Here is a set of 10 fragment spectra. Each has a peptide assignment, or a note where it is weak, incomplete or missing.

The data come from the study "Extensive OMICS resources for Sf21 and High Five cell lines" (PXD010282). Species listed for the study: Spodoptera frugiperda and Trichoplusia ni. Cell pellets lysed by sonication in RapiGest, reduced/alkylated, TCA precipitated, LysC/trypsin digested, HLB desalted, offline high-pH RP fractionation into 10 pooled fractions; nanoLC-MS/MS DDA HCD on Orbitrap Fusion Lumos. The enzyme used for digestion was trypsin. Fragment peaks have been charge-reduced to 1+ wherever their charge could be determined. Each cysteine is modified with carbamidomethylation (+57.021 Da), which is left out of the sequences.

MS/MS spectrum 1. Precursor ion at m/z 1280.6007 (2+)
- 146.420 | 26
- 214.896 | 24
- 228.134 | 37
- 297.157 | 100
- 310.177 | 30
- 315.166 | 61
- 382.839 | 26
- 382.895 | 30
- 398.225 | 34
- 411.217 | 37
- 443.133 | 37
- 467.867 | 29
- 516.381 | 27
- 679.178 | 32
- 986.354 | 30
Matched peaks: 310.177 is y2, 411.217 is y3, 228.134 is b2, 315.166 is b3, 297.157 is b3-H2O
Best match: INSIIATEQENFTEDEDTVTYK
Certainty: toss-up, 60%
Next best: anything else - toss-up, 40%

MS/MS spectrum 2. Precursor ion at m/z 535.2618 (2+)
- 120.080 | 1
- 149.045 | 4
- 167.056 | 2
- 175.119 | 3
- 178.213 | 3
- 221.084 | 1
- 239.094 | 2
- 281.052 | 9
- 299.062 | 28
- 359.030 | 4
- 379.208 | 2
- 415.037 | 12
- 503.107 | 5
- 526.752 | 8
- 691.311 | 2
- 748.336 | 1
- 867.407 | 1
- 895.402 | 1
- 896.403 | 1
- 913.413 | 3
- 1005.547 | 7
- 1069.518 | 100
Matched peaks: 175.119 is y1, 379.208 is y3, 913.413 is y8, 691.311 is b6, 748.336 is b7, 895.402 is b8, 867.407 is a8, 526.752 is prec-NH3²⁺, 1069.518 is prec, 120.080 is immonium F, 896.403 is b8 13C
Best match: RQGYGEGFR
Certainty: very likely, 90%
Modified residues: none | Elemental formula: C46H68N16O14 | Precursor error: -1.0 ppm | Cleavages seen: 4 of 8 | Protein: small monomeric GTPase (LOC118268202, A0A2H1WAN2)

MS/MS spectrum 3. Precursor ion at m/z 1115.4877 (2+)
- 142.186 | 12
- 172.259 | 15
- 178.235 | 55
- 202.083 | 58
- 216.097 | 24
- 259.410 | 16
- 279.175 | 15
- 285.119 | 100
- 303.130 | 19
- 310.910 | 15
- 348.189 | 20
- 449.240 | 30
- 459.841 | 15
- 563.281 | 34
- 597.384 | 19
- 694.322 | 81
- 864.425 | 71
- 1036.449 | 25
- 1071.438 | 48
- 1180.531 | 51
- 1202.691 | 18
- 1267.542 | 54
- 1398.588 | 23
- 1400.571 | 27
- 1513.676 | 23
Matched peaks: 348.189 is y3, 449.240 is y4, 563.281 is y5, 694.322 is y6, 864.425 is y8, 1180.531 is y12, 1398.588 is y14, 202.083 is b2, 303.130 is b3, 285.119 is b3-H2O, 216.097 is int NT
Best match: NSTLNTSNMSGSGDGIMNTSNK
Certainty: very likely, 90%
Modified residues: none | Elemental formula: C85H144N28O38S2 | Precursor error: -1.3 ppm | Cleavages seen: 9 of 21 | Protein: Protein slender lobes-like (LOC113502523, A0A7E5WGU7)

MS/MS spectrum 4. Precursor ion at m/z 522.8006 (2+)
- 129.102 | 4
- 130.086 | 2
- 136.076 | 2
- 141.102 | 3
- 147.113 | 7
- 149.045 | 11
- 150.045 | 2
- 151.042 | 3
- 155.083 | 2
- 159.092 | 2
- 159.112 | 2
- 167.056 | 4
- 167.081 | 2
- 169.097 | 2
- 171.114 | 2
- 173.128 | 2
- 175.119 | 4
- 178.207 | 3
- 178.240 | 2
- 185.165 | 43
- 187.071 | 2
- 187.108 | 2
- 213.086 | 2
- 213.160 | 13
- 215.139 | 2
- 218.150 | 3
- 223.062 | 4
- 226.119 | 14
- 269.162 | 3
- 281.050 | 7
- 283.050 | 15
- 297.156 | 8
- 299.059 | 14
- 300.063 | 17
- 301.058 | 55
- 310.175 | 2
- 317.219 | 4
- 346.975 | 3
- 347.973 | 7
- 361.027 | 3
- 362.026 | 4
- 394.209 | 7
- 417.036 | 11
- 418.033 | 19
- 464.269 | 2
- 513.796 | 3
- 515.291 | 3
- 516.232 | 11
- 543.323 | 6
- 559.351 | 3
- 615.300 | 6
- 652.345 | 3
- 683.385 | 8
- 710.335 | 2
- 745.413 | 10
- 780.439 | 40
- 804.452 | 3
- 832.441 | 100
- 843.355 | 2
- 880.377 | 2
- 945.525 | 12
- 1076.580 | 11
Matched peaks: 147.113 is y1, 218.150 is y2, 317.219 is y3, 559.351 is y5, 745.413 is y7, 832.441 is y8, 945.525 is y9, 213.160 is b2, 615.300 is b6, 129.102 is y1-H2O, 130.086 is y1-NH3, 185.165 is a2, 513.796 is prec-H2O²⁺
Best match: VLSGEELVAK
Certainty: near certain, 99%
Modified residues: none | Elemental formula: C46H81N11O16 | Precursor error: +0.4 ppm | Cleavages seen: 8 of 9 | Protein: Uncharacterized protein LOC113494853 isoform X1 (LOC113494853, A0A7E5VLK9)

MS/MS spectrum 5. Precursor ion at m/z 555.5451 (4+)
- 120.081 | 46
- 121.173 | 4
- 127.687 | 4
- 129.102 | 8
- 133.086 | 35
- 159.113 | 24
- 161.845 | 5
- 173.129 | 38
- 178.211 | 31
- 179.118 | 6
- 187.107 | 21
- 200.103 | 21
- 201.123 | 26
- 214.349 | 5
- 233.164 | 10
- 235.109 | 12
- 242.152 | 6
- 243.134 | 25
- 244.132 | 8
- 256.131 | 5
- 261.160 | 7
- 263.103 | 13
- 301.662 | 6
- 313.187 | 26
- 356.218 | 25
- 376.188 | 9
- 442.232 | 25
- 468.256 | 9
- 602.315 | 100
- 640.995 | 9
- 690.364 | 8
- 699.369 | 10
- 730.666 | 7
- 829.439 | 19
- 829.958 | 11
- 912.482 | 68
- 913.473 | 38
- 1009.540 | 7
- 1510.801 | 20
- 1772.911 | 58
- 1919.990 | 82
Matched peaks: 602.315 is y5, 301.662 is y5²⁺, 912.482 is y8, 699.369 is y12²⁺, 1510.801 is y13, 829.439 is y14²⁺, 1772.911 is y15, 1919.990 is y16, 187.107 is b2, 129.102 is y1-H2O, 244.132 is y2-H2O, 690.364 is y12-H2O²⁺, 159.113 is a2, 173.129 is int SL-CO, 201.123 is int SL, 233.164 is int LF-CO, 235.109 is int FD-CO, 243.134 is int LE, 261.160 is int LF, 263.103 is int FD, 376.188 is int LFD, 120.081 is immonium F
Best match: VSLFDFLEDKLPNVPDKDK
Certainty: very likely, 90%
Modified residues: none | Elemental formula: C102H159N23O32 | Precursor error: -0.4 ppm | Cleavages seen: 8 of 18 | Protein: Survival of motor neuron-related-splicing factor 30 (LOC113508535, A0A7E5X4V4)

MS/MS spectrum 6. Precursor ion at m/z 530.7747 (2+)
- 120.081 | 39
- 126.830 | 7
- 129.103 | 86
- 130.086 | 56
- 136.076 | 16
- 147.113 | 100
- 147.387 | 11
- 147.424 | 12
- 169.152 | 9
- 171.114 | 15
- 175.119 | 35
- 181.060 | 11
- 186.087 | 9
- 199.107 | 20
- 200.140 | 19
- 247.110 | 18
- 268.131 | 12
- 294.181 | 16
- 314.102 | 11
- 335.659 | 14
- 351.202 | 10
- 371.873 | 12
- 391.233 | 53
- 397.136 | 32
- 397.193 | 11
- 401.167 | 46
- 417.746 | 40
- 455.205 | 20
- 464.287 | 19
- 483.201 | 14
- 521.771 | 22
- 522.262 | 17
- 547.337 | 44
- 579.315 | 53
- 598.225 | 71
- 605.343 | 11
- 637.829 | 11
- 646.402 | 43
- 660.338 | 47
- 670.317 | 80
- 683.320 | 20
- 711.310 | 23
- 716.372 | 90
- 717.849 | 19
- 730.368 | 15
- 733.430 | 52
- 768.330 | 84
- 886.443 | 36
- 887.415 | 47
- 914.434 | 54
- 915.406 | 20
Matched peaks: 147.113 is y1, 294.181 is y2, 391.233 is y3, 547.337 is y4, 646.402 is y5, 733.430 is y6, 417.746 is y7²⁺, 670.317 is b6, 335.659 is b6²⁺, 914.434 is b8, 129.103 is y1-H2O, 130.086 is y1-NH3, 397.136 is b4-H2O, 886.443 is a8, 521.771 is prec-H2O²⁺, 522.262 is prec-NH3²⁺, 120.081 is immonium F
Best match: [Gln->pyro-Glu]-QDTSVRPFK
Certainty: near certain, 99%
Modified residues: cyclisation to pyroglutamate on the N-terminus | Elemental formula: C47H73N13O15 | Precursor error: -0.1 ppm | Cleavages seen: 7 of 8

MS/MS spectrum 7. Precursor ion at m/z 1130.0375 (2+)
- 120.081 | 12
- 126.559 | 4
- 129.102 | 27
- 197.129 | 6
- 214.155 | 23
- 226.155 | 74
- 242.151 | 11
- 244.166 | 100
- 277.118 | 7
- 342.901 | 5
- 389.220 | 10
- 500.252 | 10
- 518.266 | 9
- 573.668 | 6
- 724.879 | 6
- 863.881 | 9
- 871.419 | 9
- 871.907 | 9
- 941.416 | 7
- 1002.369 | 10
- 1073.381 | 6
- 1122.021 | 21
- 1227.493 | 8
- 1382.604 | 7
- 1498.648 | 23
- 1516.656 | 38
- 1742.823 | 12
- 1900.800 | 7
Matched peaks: 244.166 is y2, 1516.656 is y14, 871.419 is y16²⁺, 242.151 is b2, 389.220 is b3, 518.266 is b4, 129.102 is y1-H2O, 226.155 is y2-H2O, 1498.648 is y14-H2O, 500.252 is b4-H2O, 1382.604 is b12-NH3, 863.881 is b15-H2O²⁺, 214.155 is a2, 197.129 is int PV, 277.118 is int FE, 120.081 is immonium F
Best match: QLFEPKPVDDDDETDATVPK
Certainty: very likely, 90%
Modified residues: none | Elemental formula: C98H151N23O38 | Precursor error: +0.6 ppm | Cleavages seen: 5 of 19 | Protein: LIM domain and actin-binding protein 1 isoform X1 (LOC113496135, A0A7E5VRU4)

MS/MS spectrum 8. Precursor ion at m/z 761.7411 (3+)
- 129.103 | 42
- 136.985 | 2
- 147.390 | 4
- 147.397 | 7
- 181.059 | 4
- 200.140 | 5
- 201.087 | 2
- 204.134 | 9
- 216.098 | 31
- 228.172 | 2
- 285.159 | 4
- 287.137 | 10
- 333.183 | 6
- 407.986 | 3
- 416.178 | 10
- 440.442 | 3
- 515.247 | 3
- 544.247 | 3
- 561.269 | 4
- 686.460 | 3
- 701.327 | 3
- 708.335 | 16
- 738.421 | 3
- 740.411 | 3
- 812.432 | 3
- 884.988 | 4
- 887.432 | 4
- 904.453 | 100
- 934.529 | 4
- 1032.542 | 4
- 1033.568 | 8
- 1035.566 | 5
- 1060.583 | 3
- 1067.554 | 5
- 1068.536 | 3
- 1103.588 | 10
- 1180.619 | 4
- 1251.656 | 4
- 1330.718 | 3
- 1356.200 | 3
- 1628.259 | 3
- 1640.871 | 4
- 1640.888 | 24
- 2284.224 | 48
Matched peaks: 204.134 is y2, 333.183 is y3, 561.269 is y5, 708.335 is y6, 904.453 is y8, 1032.542 is y9, 1103.588 is y10, 1330.718 is y12, 1640.871 is y15, 884.988 is y16²⁺, 934.529 is y17²⁺, 216.098 is b2, 287.137 is b3, 416.178 is b4, 515.247 is b5, 1067.554 is b10, 1180.619 is b11, 1251.656 is b12, 129.103 is y1-H2O, 544.247 is y5-NH3, 887.432 is y8-NH3, 812.432 is y15-NH3²⁺, 200.140 is int AK, 201.087 is int AE, 228.172 is int VK, 701.327 is int PVFNNE
Best match: SQAEVKPNVNIAKPVFNNEGK
Certainty: near certain, 99%
Modified residues: none | Elemental formula: C100H163N29O32 | Precursor error: -0.2 ppm | Cleavages seen: 14 of 20 | Protein: Surfeit locus protein 6 homolog (LOC113492577, A0A7E5VC54)

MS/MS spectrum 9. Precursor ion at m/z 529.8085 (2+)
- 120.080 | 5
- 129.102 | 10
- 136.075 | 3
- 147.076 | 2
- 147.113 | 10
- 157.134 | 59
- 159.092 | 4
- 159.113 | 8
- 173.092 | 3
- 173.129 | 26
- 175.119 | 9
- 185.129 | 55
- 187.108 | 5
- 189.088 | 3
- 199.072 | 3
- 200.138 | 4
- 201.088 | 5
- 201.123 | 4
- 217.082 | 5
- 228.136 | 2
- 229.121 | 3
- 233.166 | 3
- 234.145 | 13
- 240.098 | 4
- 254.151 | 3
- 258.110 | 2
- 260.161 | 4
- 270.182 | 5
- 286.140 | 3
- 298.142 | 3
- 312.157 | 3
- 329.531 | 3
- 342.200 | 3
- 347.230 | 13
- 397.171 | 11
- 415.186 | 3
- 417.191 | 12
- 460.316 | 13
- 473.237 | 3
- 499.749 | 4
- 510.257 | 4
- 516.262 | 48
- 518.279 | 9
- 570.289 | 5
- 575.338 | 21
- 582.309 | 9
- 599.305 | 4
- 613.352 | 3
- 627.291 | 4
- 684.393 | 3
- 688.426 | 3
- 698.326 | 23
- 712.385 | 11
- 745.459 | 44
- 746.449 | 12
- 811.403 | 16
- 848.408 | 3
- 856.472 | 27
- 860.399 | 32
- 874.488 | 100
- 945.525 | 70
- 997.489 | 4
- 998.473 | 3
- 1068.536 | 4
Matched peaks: 147.113 is y1, 234.145 is y2, 347.230 is y3, 460.316 is y4, 575.338 is y5, 688.426 is y6, 874.488 is y8, 945.525 is y9, 185.129 is b2, 599.305 is b6, 712.385 is b7, 129.102 is y1-H2O, 856.472 is y8-H2O, 157.134 is a2, 684.393 is a7, 173.092 is int AE-CO, 173.129 is int LS-CO, 201.088 is int AE, 201.123 is int LS, 240.098 is int AEG-H2O, 258.110 is int AEG, 286.140 is int GID, 342.200 is int IDL
Best match: LAEGIDLLSK
Certainty: near certain, 99%
Modified residues: none | Elemental formula: C47H83N11O16 | Precursor error: +0.5 ppm | Cleavages seen: 8 of 9

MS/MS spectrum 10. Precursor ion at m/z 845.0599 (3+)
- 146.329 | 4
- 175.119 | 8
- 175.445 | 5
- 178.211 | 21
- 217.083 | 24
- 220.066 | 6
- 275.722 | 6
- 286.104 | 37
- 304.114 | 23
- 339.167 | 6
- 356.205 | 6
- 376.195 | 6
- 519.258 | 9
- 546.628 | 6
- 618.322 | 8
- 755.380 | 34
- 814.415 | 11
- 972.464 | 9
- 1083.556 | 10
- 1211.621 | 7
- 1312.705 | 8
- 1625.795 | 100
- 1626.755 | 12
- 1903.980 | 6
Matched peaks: 175.119 is y1, 519.258 is y4, 618.322 is y5, 755.380 is y6, 1083.556 is y9, 1211.621 is y10, 1625.795 is y14, 217.083 is b2, 304.114 is b3, 286.104 is b3-H2O
Best match: TDSVSTSTEPSETQSQIHVQTDR
Certainty: very likely, 90%
Modified residues: none | Elemental formula: C101H165N31O45 | Precursor error: +0.1 ppm | Cleavages seen: 9 of 22 | Protein: LOW QUALITY PROTEIN: testis-expressed protein 2-like (LOC113492028, A0A7E5V9Z7)